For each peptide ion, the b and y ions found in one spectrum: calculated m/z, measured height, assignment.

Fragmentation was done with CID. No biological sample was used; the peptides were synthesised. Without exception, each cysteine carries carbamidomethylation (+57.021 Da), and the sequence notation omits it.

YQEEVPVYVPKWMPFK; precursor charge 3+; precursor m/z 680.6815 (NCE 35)
(196.121,1) (y3^2+)
(292.129,9) (b2)
(294.181,1) (y2)
(354.681,1) (y5^2+)
(391.234,1) (y3)
(418.728,1) (y6^2+)
(421.172,4) (b3)
(467.254,3) (y7^2+)
(516.789,2) (y8^2+)
(522.274,1) (y4)
(550.214,2) (b4)
(598.320,5) (y9^2+)
(649.283,4) (b5)
(696.381,22) (y11^2+)
(708.354,1) (y5)
(745.915,9) (y12^2+)
(746.336,9) (b6)
(759.885,1) (b12^2+)
(810.436,18) (y13^2+)
(825.405,1) (b13^2+)
(836.449,1) (y6)
(845.404,1) (b7)
(873.932,1) (b14^2+)
(874.958,100) (y14^2+)
(933.502,5) (y7)
(938.987,1) (y15^2+)
(947.466,1) (b15^2+)
(1008.467,2) (b8)
(1032.570,2) (y8)
(1107.536,1) (b9)
(1195.633,1) (y9)
(1204.589,1) (b10)
(1294.702,1) (y10)
(1391.754,1) (y11)
(1490.823,1) (y12)

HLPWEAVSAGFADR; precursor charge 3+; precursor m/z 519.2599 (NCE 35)
(174.605,1) (b3^2+)
(175.119,2) (y1)
(181.095,1) (y3^2+)
(251.150,1) (b2)
(254.629,1) (y4^2+)
(267.645,1) (b4^2+)
(283.140,1) (y5^2+)
(290.146,8) (y2)
(318.659,2) (y6^2+)
(332.166,2) (b5^2+)
(348.203,1) (b3)
(361.183,13) (y3)
(362.175,14) (y7^2+)
(367.685,7) (b6^2+)
(411.709,3) (y8^2+)
(417.219,36) (b7^2+)
(447.227,4) (y9^2+)
(460.735,35) (b8^2+)
(496.253,38) (b9^2+)
(508.251,29) (y4)
(511.749,1) (y10^2+)
(524.764,3) (b10^2+)
(534.282,1) (b4)
(565.273,100) (y5)
(598.298,21) (b11^2+)
(604.788,1) (y11^2+)
(633.817,25) (b12^2+)
(636.310,14) (y6)
(653.315,1) (y12^2+)
(663.325,5) (b5)
(691.330,2) (b13^2+)
(723.342,26) (y7)
(734.362,13) (b6)
(822.410,2) (y8)
(833.430,11) (b7)
(893.448,1) (y9)
(920.462,2) (b8)
(991.500,1) (b9)
(1048.521,1) (b10)
(1266.627,1) (b12)

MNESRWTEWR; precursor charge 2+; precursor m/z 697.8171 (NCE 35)
(246.091,2) (b2)
(361.198,89) (y2)
(375.133,2) (b3)
(389.188,1) (y5^2+)
(453.200,1) (b7^2+)
(462.165,1) (b4)
(467.238,1) (y6^2+)
(490.241,3) (y3)
(510.754,47) (y7^2+)
(517.722,1) (b8^2+)
(575.275,4) (y8^2+)
(591.289,8) (y4)
(610.761,2) (b9^2+)
(618.266,8) (b5)
(632.297,4) (y9^2+)
(777.368,16) (y5)
(804.346,3) (b6)
(905.393,7) (b7)
(933.469,1) (y6)
(1020.501,1) (y7)
(1034.436,100) (b8)
(1149.544,1) (y8)
(1220.515,9) (b9)
(1263.587,1) (y9)

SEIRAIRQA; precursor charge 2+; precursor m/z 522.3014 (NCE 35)
(217.082,2) (b2)
(218.114,1) (y2)
(244.153,1) (y4^2+)
(279.156,1) (b5^2+)
(330.166,1) (b3)
(374.215,2) (y3)
(414.264,100) (y7^2+)
(477.778,5) (b8^2+)
(487.299,10) (y4)
(557.304,1) (b5)
(558.336,7) (y5)
(670.388,3) (b6)
(714.437,1) (y6)
(826.489,1) (b7)
(827.521,1) (y7)
(954.548,1) (b8)

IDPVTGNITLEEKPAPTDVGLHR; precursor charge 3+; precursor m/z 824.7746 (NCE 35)
(312.178,7) (y2)
(326.171,5) (b3)
(399.217,1) (y7^2+)
(425.239,11) (b4)
(425.262,11) (y3)
(447.743,2) (y8^2+)
(482.283,11) (y4)
(483.262,4) (y9^2+)
(526.287,14) (b5)
(531.788,17) (y10^2+)
(581.352,28) (y5)
(583.309,16) (b6)
(595.836,22) (y11^2+)
(660.357,29) (y12^2+)
(696.379,9) (y6)
(697.352,11) (b7)
(705.877,7) (b13^2+)
(724.878,17) (y13^2+)
(754.404,6) (b14^2+)
(781.420,45) (y14^2+)
(797.426,59) (y7)
(810.436,19) (b8)
(831.944,24) (y15^2+)
(838.449,5) (b16^2+)
(888.486,13) (y16^2+)
(888.973,13) (b17^2+)
(894.479,19) (y8)
(911.483,9) (b9)
(945.508,25) (y17^2+)
(946.486,33) (b18^2+)
(965.516,9) (y9)
(1024.531,100) (b20^2+)
(1024.542,100) (y19^2+)
(1024.567,100) (b10)
(1062.569,34) (y10)
(1074.076,15) (y20^2+)
(1081.073,5) (b21^2+)
(1149.602,26) (b22^2+)
(1153.610,4) (b11)
(1190.664,5) (y11)
(1282.652,5) (b12)
(1319.707,2) (y12)
(1410.747,4) (b13)

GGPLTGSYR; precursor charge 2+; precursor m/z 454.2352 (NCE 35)
(175.119,1) (y1)
(212.103,9) (b3)
(292.145,1) (y5^2+)
(325.187,19) (b4)
(338.182,4) (y2)
(397.214,82) (y7^2+)
(425.214,11) (y3)
(425.725,11) (y8^2+)
(426.235,62) (b5)
(482.236,100) (y4)
(483.256,20) (b6)
(570.288,2) (b7)
(583.283,63) (y5)
(696.367,5) (y6)
(733.352,2) (b8)
(793.420,1) (y7)

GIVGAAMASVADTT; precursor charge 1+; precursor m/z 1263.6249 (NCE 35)
(398.240,1) (b5)
(469.277,2) (b6)
(506.246,1) (y5)
(593.278,1) (y6)
(600.317,8) (b7)
(664.315,2) (y7)
(671.354,24) (b8)
(758.387,17) (b9)
(795.355,5) (y8)
(857.455,26) (b10)
(866.392,3) (y9)
(928.492,26) (b11)
(937.430,1) (y10)
(994.451,6) (y11)
(1043.519,39) (b12)
(1093.519,7) (y12)
(1144.567,100) (b13)
(1206.604,1) (y13)